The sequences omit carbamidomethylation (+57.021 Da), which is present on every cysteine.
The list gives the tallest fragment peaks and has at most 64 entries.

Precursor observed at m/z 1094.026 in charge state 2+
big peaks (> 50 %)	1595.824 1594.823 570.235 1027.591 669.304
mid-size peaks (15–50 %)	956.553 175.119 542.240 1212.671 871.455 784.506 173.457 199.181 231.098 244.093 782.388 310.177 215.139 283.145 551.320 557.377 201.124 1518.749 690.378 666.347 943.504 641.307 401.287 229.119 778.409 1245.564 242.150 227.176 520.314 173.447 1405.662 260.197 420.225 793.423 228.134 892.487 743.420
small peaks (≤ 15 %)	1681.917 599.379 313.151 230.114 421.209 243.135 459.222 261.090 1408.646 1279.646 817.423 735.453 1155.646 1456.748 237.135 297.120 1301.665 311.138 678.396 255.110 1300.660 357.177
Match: TEMAHVLGYENYIDLQYK
Posterior probability: 99%
Chemical formula: C99H147N23O31S | Calculated mass: 2186.0354 Da | Intensity explained: 26% | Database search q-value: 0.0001 | Protein match: Oligoendopeptidase, M3 family (HMPREF0397_0887, D5RCF2) | Residues: 203-220
Ions assigned: 231.098 [b2] | 310.177 [y2] | 357.177 [int. DLQ] | 420.225 [y3-H2O] | 421.209 [y3-NH3] | 542.240 [a5] | 551.320 [y4] | 570.235 [b5] | 641.307 [a6] | 666.347 [y5] | 669.304 [b6] | 782.388 [b7] | 1245.564 [b11] | 1405.662 [y11] | 1518.749 [y12]

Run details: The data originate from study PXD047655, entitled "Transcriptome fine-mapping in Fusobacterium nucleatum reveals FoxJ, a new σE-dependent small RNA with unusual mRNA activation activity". Sample: Fusobacterium nucleatum subsp. nucleatum ATCC 23726. Conditions of this sample: strain: ATCC 23726; material: cells; genome: NZ_CP028109.1. Enzymatic digestion was performed using trypsin. Precursors were fragmented using HCD; instrument: Orbitrap Fusion.